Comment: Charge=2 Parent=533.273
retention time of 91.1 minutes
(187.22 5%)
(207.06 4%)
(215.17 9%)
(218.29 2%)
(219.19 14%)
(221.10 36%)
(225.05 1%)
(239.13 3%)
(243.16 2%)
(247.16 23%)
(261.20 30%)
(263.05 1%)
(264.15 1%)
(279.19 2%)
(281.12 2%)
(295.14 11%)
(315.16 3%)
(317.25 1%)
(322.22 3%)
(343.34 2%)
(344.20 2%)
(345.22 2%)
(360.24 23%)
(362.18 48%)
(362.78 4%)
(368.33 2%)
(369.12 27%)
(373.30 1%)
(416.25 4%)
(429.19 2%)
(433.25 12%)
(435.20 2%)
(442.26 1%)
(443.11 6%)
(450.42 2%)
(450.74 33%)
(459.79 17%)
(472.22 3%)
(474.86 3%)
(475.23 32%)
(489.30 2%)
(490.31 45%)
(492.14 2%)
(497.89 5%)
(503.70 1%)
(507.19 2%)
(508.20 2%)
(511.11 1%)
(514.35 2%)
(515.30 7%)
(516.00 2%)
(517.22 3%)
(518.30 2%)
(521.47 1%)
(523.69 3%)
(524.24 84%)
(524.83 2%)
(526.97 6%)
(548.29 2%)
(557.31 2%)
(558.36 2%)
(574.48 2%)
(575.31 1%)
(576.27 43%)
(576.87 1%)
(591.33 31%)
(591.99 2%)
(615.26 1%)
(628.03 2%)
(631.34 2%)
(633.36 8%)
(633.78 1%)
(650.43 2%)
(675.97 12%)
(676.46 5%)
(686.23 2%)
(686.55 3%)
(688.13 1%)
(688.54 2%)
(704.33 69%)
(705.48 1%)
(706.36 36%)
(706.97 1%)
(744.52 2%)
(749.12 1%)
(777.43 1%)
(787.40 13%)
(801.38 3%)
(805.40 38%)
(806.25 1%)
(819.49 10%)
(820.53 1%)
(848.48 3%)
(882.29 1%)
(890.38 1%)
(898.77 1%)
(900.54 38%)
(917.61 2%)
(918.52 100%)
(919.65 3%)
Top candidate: FVIDTGATLE
Estimated probability: 90%
Other possibilities: VFIDTGATLE, 5%
These differ by one swap of neighbours.
Mods: none
Elemental formula: C48H76N10O17
Calculated mass: 1064.5390 Da
Backbone bonds with an ion: 8 of 9
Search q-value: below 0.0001
From protein: Enoyl reductase (ER) domain-containing protein (AB1Y20_020016, A0AB34JWU6)
Position in protein: 348-357
Species: Prymnesium parvum
Observed mass: 1064.531 Da
Order not shown by the fragments: L9-E10
Matched peaks (best match): [(261.20, "y2"), (362.18, "y3"), (433.25, "y4"), (490.31, "y5"), (591.33, "y6"), (706.36, "y7"), (819.49, "y8"), (918.52, "y9"), (247.16, "b2"), (360.24, "b3"), (475.23, "b4"), (576.27, "b5"), (633.36, "b6"), (704.33, "b7"), (805.40, "b8"), (243.16, "y2-H2O"), (416.25, "y4-NH3"), (472.22, "y5-H2O"), (801.38, "y8-H2O"), (558.36, "b5-H2O"), (787.40, "b8-H2O"), (900.54, "b9-H2O"), (219.19, "a2"), (548.29, "a5"), (524.24, "precursor-H2O++"), (705.48, "b7 M+1"), (806.25, "b8 M+1"), (820.53, "y8 M+1"), (919.65, "y9 M+1")]

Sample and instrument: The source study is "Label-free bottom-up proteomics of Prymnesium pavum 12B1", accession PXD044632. The sample was obtained from Prymnesium parvum. Sample conditions: strain: 12B1; material: lyophilized cell pellet; extract: tryptic peptides (urea/SDS lysate). The proteins underwent trypsin digestion. Precursors were fragmented using CID; instrument: Orbitrap Fusion. MS2 resolution: low (0.5 m/z tolerance).